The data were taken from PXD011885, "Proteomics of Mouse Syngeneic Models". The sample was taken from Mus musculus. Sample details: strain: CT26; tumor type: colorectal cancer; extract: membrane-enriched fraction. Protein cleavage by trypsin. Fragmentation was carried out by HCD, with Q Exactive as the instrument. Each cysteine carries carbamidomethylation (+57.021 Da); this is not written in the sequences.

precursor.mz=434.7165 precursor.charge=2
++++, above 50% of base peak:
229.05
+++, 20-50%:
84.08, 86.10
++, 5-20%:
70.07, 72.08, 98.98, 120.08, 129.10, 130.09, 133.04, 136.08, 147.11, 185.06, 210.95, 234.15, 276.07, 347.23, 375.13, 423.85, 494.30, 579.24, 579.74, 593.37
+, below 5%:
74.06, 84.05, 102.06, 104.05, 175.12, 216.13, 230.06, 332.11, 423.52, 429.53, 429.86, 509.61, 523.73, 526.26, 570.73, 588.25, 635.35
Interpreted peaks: 147.11 = y1, 234.15 = y2, 347.23 = y3, 494.30 = y4, 593.37 = y5, 276.07 = b2, 375.13 = b3, 129.10 = y1-H2O, 130.09 = y1-NH3, 216.13 = y2-H2O, 133.04 = a1, 72.08 = V immonium, 84.08 = K-NH3 immonium, 86.10 = L/I immonium, 120.08 = F immonium
Call: CDVFLSK (99%)
Mods: only the fixed ones; Molecular formula: C38H61N9O12S; Calculated monoisotopic mass: 867.4160 Da; Error: +2.8 ppm; Precursor neutral mass: 867.418 Da; Order not shown by the fragments: C1-D2